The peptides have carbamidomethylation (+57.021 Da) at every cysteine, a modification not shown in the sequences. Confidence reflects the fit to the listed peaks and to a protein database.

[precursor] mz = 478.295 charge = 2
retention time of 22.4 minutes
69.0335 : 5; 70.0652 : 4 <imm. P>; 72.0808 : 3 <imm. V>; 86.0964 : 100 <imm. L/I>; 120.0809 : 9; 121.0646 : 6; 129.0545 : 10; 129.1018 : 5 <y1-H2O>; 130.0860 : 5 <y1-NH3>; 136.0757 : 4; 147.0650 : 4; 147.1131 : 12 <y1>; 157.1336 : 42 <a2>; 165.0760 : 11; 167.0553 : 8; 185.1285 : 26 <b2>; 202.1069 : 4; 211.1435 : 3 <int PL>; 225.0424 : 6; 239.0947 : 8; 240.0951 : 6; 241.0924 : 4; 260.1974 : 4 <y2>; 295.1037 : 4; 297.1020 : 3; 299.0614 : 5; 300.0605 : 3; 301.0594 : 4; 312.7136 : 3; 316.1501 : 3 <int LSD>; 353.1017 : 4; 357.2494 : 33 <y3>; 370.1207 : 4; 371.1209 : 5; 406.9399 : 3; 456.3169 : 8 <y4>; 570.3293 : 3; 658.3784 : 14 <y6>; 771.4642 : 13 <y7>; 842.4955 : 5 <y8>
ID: LALSDVPLK
Estimated probability: 0.99
Also possible: none close
Elemental formula: C44H78N10O13
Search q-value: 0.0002
Measured neutral mass: 954.575 Da
Residues whose order the peaks leave open: S4-D5

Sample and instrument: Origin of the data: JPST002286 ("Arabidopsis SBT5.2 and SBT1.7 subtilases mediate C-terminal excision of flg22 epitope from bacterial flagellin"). Sample details: organism: Arabidopsis thaliana; strain: Columbia; material: native 2D gel piece of submerged culture medium; genotype: wild type; medium: B5 liquid medium with 1% sucrose; extract: in-gel Lys-C/trypsin digest. Proteins were cut into peptides with trypsin. Instrument: Q Exactive (fragmentation by HCD).